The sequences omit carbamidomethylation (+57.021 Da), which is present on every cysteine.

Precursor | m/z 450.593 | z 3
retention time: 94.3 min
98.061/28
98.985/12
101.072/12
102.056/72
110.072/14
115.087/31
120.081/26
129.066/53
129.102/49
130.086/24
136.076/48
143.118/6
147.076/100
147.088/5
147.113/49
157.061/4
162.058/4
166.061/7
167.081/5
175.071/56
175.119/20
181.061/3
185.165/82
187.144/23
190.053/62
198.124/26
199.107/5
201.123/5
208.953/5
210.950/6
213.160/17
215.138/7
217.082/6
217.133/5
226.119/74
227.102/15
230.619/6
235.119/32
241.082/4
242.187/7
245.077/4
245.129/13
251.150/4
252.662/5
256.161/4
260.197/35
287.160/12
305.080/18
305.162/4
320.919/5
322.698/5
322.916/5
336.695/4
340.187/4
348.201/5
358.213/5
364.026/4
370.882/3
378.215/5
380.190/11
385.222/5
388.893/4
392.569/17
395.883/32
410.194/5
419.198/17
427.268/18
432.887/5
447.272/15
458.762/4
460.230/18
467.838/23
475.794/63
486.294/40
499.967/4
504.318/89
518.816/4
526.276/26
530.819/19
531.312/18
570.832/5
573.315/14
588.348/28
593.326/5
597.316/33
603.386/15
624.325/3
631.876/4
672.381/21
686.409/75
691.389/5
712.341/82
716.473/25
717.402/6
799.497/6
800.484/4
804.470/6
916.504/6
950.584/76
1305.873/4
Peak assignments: 101.07 -> immonium Q, 110.07 -> immonium H, 120.08 -> immonium F, 129.10 -> y1-H2O, 130.09 -> y1-NH3, 147.08 -> a2, 147.11 -> y1, 157.06 -> b2-H2O, 175.07 -> b2, 242.19 -> y2-H2O, 252.66 -> y4++, 260.20 -> y2, 348.20 -> int PHL, 358.21 -> int PFL, 392.57 -> y10+++, 427.27 -> y7++, 447.27 -> int PHLV, 460.23 -> int PQPH, 475.79 -> y8++, 504.32 -> y4, 531.31 -> y9-NH3++, 573.32 -> int PQPHL, 588.35 -> y10++, 593.33 -> b11-H2O++, 603.39 -> y5, 672.38 -> int PQPHLV, 691.39 -> int PHLVPF, 716.47 -> y6, 950.58 -> y8
Peptide matches:
1) SSPQPHLVPFLK: almost certain, 99%
Modifications: none
Calculated mass: 1348.7503 Da
Backbone bonds with an ion: 8 of 11
Order taken from the database: P3-Q4, P9-F10

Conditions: Organism of origin: Homo sapiens. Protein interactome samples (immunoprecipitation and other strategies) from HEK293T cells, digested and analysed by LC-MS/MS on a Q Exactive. The sample: strain: HEK293T; material: cells. Digestion protease: trypsin. Fragmentation was done with HCD.